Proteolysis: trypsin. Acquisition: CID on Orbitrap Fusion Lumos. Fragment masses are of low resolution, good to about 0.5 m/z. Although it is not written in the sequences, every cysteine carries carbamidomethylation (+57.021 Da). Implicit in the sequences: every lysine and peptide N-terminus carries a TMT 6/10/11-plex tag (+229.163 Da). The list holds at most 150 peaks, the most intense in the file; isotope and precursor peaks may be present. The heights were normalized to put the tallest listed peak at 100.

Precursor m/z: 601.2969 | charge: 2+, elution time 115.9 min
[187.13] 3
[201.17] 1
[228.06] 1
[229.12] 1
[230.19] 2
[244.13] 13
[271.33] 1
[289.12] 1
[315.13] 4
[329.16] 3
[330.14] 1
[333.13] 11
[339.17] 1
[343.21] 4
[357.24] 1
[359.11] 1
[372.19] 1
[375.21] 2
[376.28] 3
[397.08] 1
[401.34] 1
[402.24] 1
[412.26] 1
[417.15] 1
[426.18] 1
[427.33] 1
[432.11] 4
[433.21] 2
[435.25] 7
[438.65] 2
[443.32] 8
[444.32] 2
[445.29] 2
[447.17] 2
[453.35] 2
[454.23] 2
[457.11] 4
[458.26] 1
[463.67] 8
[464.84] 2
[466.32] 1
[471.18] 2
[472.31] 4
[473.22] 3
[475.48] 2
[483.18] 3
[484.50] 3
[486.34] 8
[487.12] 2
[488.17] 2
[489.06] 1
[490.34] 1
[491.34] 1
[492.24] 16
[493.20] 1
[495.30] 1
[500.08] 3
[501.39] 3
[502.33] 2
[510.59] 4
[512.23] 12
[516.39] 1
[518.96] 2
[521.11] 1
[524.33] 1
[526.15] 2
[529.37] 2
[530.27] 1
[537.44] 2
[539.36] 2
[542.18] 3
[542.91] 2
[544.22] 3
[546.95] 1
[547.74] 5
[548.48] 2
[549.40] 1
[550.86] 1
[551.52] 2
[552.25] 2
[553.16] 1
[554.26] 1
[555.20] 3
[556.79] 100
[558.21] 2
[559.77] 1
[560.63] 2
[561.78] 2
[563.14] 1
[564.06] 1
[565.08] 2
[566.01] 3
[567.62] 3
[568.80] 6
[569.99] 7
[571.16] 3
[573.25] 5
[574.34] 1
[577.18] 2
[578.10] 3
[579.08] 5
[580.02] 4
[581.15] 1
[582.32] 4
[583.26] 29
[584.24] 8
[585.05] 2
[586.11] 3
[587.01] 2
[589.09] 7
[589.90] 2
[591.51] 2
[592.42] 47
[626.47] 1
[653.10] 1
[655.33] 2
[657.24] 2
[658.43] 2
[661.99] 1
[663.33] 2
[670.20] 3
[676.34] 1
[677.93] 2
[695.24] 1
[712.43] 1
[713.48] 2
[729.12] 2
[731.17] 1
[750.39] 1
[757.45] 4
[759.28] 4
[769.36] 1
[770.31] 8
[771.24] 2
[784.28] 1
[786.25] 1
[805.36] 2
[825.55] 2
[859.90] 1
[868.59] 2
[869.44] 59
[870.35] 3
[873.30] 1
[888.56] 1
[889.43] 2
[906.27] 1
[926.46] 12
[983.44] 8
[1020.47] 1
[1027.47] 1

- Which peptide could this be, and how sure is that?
  VNPDDVGGEA, 99%

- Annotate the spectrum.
  315.13 [y4-H2O], 329.16 [b1], 333.13 [y4], 432.11 [y5], 433.21 [y5+i], 443.32 [b2], 444.32 [b2+i], 512.23 [a3], 592.42 [p-H2O^2], 759.28 [y8], 770.31 [b5], 771.24 [b5+i], 869.44 [b6], 870.35 [b6+i], 926.46 [b7], 983.44 [b8]

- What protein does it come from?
  Hemoglobin subunit beta-1 (Hbb, P02091), residues 19 to 28 (other genes whose proteins hold it: 1).

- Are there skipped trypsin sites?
  No, none.

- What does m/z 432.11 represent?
  Peak m/z 432.11 -> y5: the last 5 residues (VGGEA), charge 1+.

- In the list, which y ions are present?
  y4, y5 and y8.